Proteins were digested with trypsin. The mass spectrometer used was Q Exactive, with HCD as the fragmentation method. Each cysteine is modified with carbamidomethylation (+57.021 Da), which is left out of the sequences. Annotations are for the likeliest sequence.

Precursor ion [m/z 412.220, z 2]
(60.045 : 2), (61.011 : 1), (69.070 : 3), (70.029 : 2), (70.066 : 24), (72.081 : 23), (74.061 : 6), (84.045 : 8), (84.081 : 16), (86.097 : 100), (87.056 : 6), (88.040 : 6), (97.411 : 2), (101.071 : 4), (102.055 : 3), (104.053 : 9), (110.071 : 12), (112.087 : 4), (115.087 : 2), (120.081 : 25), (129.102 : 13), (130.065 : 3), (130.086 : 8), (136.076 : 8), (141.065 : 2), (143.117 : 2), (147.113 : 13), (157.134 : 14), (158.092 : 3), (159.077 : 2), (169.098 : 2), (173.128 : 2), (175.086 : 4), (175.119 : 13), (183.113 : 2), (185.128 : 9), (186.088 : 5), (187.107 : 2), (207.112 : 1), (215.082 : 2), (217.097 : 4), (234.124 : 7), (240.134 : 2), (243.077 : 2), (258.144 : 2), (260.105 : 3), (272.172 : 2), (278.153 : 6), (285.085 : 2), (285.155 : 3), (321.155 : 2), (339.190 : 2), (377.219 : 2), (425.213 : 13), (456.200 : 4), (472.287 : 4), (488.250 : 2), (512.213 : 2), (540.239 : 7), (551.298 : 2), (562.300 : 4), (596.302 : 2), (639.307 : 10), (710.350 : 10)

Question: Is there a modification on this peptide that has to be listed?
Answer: No modification to report.

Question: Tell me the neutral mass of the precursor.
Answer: 822.425 Da [(m/z − 1.00728) × 2].

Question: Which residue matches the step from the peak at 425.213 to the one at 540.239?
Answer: Peak-to-peak difference 115.026; matches aspartate (D), residue mass 115.027.

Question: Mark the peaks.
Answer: 60.045 [Imm-S], 72.081 [Imm-V], 86.097 [Imm-L/I], 88.040 [Imm-D], 112.087 [Imm-R-17], 136.076 [Imm-Y], 157.134 [a2], 158.092 [y1-17], 175.119 [y1], 185.128 [b2], 321.155 [y2-17], 425.213 [y3], 540.239 [y4], 639.307 [y5], 710.350 [y6]

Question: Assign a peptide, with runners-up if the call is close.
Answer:
- IAVDSYR 99%

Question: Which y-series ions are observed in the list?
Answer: y1, y3, y4, y5 and y6.

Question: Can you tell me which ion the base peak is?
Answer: The ion Imm-L/I accounts for m/z 86.097: the immonium ion of leucine or isoleucine.